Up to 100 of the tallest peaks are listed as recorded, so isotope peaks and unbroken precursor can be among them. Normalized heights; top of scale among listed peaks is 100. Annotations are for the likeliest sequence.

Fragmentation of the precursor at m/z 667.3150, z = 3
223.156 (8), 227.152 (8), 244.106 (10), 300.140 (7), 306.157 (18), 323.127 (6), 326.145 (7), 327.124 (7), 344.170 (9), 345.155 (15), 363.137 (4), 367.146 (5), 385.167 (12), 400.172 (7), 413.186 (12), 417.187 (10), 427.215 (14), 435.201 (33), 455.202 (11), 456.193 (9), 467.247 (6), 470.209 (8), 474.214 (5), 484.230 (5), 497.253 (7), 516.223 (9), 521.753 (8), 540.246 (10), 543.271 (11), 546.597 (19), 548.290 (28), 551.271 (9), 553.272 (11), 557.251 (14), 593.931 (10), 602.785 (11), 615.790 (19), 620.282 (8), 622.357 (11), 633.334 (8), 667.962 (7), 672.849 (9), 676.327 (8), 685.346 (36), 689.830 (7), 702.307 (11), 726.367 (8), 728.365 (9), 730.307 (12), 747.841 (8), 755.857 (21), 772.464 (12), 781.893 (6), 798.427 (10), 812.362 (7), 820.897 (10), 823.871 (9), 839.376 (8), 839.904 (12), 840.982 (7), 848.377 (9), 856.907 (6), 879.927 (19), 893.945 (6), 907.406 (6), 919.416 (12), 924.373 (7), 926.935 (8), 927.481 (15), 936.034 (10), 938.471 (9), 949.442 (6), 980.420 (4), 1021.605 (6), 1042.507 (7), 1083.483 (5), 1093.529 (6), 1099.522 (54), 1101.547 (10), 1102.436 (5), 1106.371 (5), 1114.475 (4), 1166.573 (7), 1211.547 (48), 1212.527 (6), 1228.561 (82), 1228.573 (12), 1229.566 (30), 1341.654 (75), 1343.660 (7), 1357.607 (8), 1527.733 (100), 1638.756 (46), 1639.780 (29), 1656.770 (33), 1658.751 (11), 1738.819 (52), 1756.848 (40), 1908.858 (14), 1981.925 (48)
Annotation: b2 at 244.11, y2 at 306.16, b3 at 345.16, y3-H2O at 417.19, y3 at 435.20, b4-H2O at 455.20, b4-NH3 at 456.19, y8++ at 521.75, y4 at 548.29, y5 at 685.35, y12-NH3++ at 755.86, y6 at 798.43, b14-NH3++ at 839.38, y7 at 927.48, y8 at 1042.51, y9 at 1099.52, y10-NH3 at 1211.55, y10 at 1228.56, y10 isotope at 1229.57, y11 at 1341.65, y12 at 1527.73, y13-NH3 at 1638.76, y14-H2O at 1738.82, y14 at 1756.85
Peptide matches:
1. GWTQWIEGDELHLEMR [99%]
Monoisotopic mass: 1998.9258 Da; Precursor error: -1.3 ppm; Bond coverage: 13 of 15; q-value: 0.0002; Protein match: Retinol-binding protein 1 (RBP1, P09455); Protein positions: 106-121; Species: Homo sapiens

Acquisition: The sample originates from Homo sapiens. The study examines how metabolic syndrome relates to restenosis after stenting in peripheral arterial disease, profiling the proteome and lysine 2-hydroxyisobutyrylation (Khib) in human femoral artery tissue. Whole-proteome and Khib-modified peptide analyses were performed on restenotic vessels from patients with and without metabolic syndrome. Peptides were produced with trypsin as the protease. Run on timsTOF Pro. Multiply charged fragments may be listed at their singly charged m/z, since the data were charge-deconvoluted.